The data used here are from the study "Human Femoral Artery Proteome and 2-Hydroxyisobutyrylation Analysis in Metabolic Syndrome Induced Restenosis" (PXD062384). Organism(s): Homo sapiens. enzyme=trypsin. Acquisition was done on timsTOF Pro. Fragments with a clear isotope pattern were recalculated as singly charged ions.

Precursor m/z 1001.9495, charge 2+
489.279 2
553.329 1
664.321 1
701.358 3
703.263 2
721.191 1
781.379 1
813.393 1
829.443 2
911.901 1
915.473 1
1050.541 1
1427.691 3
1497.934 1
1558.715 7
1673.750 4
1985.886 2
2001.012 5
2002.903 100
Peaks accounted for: y4 = 489.279; y6 +PD = 701.358; y7 +K = 829.443; y12 = 1427.691; y13 +M = 1558.715; y14 +N(+0.98) = 1673.750; parent = 2002.903
Assignment: ITDN(+0.98)MFC(+57.02)AGYKPDEGKR (0.90)
Calculated mass: 2001.8924 Da | Intensity explained: 86% | Cleavages seen: 6 of 16 | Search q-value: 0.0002 | From protein: Prothrombin (F2, P00734) | Location: 544-560 | Species: Homo sapiens | Neutral mass: 2001.884 Da | Stretches of unproven order: I1-D3, F6-Y10, P12-D13, E14-R17